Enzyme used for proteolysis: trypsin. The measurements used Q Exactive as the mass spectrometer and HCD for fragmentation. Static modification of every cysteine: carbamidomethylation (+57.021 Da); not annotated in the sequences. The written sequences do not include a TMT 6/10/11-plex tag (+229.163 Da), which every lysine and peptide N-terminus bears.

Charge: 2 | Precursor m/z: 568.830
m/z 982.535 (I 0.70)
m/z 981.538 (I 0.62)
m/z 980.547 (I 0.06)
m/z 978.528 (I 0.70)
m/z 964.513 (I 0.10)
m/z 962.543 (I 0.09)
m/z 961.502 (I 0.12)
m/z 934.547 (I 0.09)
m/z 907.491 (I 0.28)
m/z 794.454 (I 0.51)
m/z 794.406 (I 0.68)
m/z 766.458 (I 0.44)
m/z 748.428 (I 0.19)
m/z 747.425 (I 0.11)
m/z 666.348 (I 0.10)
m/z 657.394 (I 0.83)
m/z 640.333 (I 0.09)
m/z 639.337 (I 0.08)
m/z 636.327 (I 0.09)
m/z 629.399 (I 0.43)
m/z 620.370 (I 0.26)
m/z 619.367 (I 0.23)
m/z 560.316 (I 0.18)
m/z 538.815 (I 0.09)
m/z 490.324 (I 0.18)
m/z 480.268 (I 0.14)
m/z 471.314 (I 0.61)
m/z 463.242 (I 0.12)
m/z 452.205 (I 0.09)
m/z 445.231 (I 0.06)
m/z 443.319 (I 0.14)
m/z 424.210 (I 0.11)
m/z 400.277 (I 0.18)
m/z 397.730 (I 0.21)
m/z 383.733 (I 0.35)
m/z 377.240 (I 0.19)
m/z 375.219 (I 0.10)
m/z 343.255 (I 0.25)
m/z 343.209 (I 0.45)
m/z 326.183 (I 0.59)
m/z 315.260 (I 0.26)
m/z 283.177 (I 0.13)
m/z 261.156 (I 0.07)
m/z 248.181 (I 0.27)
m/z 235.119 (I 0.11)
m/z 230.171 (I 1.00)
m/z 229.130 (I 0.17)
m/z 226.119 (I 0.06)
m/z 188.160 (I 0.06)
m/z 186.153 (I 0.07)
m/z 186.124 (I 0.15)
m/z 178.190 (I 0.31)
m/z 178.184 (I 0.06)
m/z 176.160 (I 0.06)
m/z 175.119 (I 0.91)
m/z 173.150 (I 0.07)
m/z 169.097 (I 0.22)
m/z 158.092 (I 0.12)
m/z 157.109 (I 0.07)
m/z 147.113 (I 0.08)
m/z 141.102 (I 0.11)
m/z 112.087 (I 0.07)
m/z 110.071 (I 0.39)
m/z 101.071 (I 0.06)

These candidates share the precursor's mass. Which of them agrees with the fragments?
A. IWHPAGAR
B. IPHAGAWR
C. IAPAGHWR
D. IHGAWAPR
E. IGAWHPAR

Choice E, IGAWHPAR. Number of matched b and y ions: 4 for A, 4 for B, 4 for C, 7 for D and 12 for E.

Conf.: confident, 99%
Marked peaks: 175.119 -> y1 +R, 343.209 -> y3 +PA, 480.268 -> y4 +H, 666.348 -> y5 +W, 794.406 -> y7 +GA, 343.255 -> b1 +I, 400.277 -> b2 +G, 471.314 -> b3 +A, 657.394 -> b4 +W, 794.454 -> b5 +H, 397.730 -> b5++, 962.543 -> b7 +PA, 157.109 -> y1-H2O, 158.092 -> y1-NH3, 229.130 -> y2-NH3, 326.183 -> y3-NH3, 463.242 -> y4-NH3, 315.260 -> a1, 443.319 -> a3, 629.399 -> a4, 766.458 -> a5, 934.547 -> a7, 560.316 -> precursor-NH3++, 141.102 -> internal PA-CO, 169.097 -> internal PA, 235.119 -> internal HP, 452.205 -> internal GAWH, 110.071 -> imm(H), 112.087 -> imm(R-NH3), 230.171 -> tag ion